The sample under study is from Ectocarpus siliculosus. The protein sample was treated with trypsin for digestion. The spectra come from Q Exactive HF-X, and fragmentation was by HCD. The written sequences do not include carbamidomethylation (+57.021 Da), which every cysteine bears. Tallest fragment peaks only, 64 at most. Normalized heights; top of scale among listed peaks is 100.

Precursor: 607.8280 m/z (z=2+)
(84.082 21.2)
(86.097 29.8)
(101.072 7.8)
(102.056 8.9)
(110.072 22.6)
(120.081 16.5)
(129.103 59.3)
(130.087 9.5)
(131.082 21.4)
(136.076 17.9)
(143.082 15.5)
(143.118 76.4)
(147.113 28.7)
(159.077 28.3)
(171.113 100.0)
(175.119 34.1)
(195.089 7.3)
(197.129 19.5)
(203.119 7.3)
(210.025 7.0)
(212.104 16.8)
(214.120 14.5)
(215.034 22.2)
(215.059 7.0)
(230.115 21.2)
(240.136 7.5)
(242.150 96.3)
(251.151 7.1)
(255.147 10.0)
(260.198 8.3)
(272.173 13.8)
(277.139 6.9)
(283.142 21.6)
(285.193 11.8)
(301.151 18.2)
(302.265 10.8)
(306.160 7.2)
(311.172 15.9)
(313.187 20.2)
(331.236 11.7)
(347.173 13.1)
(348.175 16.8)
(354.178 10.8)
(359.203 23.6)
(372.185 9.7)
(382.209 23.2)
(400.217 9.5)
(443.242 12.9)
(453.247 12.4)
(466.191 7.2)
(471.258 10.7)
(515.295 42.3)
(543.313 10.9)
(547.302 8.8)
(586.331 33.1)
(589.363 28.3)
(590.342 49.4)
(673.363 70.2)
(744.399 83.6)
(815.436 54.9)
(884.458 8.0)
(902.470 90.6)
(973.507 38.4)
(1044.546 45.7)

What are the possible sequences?
AVAASAASAGVSPR
Confidence: very strong

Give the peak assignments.
internal AS-CO at 131.082, internal AA at 143.082, a2 at 143.118, internal AS at 159.077, b2 at 171.113, y1 at 175.119, internal AAS-H2O at 212.104, internal AAS at 230.115, b3 at 242.150, y2-NH3 at 255.147, y2 at 272.173, a4 at 285.193, internal AASA at 301.151, b4 at 313.187, y3 at 359.203, b5-H2O at 382.209, b5 at 400.217, b6-H2O at 453.247, b6 at 471.258, y5 at 515.295, y6 at 586.331, y7 at 673.363, y8 at 744.399, y9 at 815.436, y10-H2O at 884.458, y10 at 902.470, y11 at 973.507, y12 at 1044.546

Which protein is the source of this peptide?
Peroxisomal enoyl-coenzyme A hydratase (Esi_0000_0579, D8LBQ0), residues 225 to 238.

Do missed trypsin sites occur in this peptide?
Count: 0.

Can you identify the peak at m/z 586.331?
What appears at m/z 586.331 is y6, namely the last 6 residues (AGVSPR), charge 1+.

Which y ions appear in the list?
y1, y2, y3, y5, y6, y7, y8, y9, y10, y11 and y12.